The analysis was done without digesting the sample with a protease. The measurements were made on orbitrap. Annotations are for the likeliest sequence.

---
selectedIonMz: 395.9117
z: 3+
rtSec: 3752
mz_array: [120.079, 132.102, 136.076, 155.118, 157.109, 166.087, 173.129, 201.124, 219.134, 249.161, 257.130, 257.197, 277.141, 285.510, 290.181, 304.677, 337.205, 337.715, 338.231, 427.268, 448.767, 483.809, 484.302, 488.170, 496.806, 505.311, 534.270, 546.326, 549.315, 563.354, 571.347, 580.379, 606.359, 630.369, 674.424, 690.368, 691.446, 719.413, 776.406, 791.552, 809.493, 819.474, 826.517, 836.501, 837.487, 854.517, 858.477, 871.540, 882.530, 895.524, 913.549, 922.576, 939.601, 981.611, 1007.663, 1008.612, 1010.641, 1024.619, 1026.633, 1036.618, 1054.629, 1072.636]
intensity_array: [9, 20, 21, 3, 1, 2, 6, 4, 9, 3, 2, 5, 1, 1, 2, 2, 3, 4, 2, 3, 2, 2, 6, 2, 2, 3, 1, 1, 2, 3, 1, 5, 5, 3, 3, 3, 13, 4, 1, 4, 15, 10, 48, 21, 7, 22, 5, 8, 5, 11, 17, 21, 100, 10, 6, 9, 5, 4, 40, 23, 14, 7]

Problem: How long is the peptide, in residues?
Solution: The peptide has 9 residues.

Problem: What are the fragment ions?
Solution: 132.102 [y1 +L], 219.134 [y2 +S], 563.354 [b4], 691.446 [b5 +K], 854.517 [b6 +Y], 484.302 [b7++ +I], 1054.629 [b8 +S], 201.124 [y2-H2O], 277.141 [b2-NH3], 546.326 [b4-NH3], 674.424 [b5-NH3], 337.715 [b5-NH3++], 836.501 [b6-H2O], 837.487 [b6-NH3], 1036.618 [b8-H2O], 826.517 [a6], 1026.633 [a8], 136.076 [Y immonium]

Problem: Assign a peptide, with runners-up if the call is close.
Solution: HRRLKYISL (confidence 0.99)

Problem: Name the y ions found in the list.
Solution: y1 and y2.

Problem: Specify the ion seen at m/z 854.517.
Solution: The peak at m/z 854.517 is b6: the first 6 residues (HRRLKY), charge 1+.

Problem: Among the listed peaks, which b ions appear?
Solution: b4, b5, b6, b7 and b8.